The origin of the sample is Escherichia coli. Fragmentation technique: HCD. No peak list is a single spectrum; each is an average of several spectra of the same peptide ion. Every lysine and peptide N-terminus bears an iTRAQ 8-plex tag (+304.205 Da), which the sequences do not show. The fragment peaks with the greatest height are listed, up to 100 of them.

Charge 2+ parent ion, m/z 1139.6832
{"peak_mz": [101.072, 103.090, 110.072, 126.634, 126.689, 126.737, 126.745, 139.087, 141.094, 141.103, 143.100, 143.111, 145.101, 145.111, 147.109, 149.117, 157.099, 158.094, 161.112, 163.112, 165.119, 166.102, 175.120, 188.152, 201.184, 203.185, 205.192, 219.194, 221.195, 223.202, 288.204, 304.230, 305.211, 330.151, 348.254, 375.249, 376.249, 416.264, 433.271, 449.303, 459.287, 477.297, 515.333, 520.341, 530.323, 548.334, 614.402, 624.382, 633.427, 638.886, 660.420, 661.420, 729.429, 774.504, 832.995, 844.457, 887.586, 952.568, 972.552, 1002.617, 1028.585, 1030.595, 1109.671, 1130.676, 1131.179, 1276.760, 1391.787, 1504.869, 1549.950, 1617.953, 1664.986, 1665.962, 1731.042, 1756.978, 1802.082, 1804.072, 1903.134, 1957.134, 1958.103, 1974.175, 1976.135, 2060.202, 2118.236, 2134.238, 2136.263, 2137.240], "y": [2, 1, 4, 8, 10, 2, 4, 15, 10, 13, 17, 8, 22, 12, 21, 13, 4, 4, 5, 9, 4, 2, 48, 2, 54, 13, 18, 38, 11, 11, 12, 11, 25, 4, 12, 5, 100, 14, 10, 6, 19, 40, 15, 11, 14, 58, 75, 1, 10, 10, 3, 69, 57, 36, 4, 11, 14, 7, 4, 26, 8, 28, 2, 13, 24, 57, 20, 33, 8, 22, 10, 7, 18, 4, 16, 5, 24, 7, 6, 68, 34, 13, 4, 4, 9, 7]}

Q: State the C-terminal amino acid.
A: Arginine, i.e. R.

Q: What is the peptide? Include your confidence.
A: ATALILDKDDVVQLR
P(correct): 99%
Not ruled out: none in contention

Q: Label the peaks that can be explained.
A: 175.120 -> y1+, 288.204 -> y2+, 416.264 -> y3+, 515.333 -> y4+, 614.402 -> y5+, 729.429 -> y6+, 844.457 -> y7+, 1276.760 -> y8+, 638.886 -> y8++, 1391.787 -> y9+, 1504.869 -> y10+, 1617.953 -> y11+, 1731.042 -> y12+, 1802.082 -> y13+, 1903.134 -> y14+, 376.249 -> b1+, 477.297 -> b2+, 548.334 -> b3+, 661.420 -> b4+, 774.504 -> b5+, 887.586 -> b6+, 1002.617 -> b7+, 1549.950 -> b9+, 1664.986 -> b10+, 832.995 -> b10++, 158.094 -> y1-NH3+, 459.287 -> b2-H2O+, 530.323 -> b3-H2O+, 348.254 -> a1+, 449.303 -> a2+, 520.341 -> a3+, 633.427 -> a4+, 1130.676 -> parent-H2O++, 1131.179 -> parent-NH3++, 101.072 -> imm Q, 305.211 -> tag ion

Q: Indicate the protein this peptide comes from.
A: Multidrug resistance protein MdtE (mdtE, P37636), residues 317 to 331.